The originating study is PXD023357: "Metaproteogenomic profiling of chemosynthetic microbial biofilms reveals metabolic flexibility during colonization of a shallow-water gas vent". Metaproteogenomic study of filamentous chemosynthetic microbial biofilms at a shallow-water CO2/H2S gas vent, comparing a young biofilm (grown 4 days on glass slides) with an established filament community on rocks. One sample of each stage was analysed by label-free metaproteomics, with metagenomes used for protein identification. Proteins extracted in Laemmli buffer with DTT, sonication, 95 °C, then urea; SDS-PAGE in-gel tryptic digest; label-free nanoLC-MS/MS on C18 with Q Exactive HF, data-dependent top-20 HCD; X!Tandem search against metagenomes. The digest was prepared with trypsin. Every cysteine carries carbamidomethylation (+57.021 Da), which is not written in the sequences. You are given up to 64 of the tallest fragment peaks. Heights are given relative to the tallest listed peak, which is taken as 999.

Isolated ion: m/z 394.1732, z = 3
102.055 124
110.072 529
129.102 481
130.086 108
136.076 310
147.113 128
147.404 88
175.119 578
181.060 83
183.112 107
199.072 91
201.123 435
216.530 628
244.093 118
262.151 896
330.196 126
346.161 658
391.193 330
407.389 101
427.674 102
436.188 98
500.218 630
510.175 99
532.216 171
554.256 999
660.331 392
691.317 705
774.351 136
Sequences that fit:
#1 VENM[Oxidation]HYESR (confident)
Mods: oxidation on M4
Molecular formula: C48H73N15O18S
Theoretical neutral mass: 1179.4979 Da
Precursor mass error: -0.1 ppm
Share of listed intensity explained: 65%
Cleavages seen: 5 of 8
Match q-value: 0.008
Stretches of unproven order: V1-M4
Labelled peaks:
554.256	y4
262.151	y2
691.317	y5
346.161	y5^2+
175.119	y1
110.072	imm. H
201.123	a2
391.193	y3
136.076	imm. Y
532.216	y8-18^2+
774.351	y6-64
102.055	imm. E
244.093	int EN